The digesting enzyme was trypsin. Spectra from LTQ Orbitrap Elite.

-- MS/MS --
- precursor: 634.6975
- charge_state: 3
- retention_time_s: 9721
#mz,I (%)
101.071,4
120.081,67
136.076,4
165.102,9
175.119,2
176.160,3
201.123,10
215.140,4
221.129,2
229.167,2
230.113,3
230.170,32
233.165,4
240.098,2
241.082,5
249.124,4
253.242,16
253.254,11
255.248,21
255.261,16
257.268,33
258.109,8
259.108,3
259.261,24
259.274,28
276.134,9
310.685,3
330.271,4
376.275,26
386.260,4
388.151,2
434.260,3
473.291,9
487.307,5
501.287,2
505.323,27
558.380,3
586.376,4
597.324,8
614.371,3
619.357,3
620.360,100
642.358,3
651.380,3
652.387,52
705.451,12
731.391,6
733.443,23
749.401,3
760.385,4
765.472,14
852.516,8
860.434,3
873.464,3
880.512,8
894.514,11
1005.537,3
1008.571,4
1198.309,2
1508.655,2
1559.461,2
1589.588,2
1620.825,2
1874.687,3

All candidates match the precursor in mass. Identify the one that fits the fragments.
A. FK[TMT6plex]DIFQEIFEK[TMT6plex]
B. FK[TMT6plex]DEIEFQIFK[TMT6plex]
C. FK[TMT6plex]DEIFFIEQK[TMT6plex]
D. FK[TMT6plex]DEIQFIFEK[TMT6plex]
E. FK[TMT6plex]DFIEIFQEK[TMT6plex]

A
How many b and y ions does each candidate match? 10 for A, 4 for B, 4 for C, 7 for D and 5 for E.

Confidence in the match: near certain
Identified fragments: 101.071 (Q immonium), 120.081 (F immonium), 230.113 (int QE-CO), 230.170 (cleaved tag), 240.098 (int QE-H2O), 258.109 (int QE), 276.134 (int FQ), 310.685 (b3++), 376.275 (y1+), 473.291 (int K[TMT6plex]D), 487.307 (y2-H2O+), 505.323 (y2+), 586.376 (int K[TMT6plex]DI), 620.360 (b3+), 652.387 (y3+), 705.451 (a4+), 733.443 (b4+), 765.472 (y4+), 852.516 (a5+), 880.512 (b5+), 894.514 (y5+), 1005.537 (y6-NH3+), 1008.571 (b6+)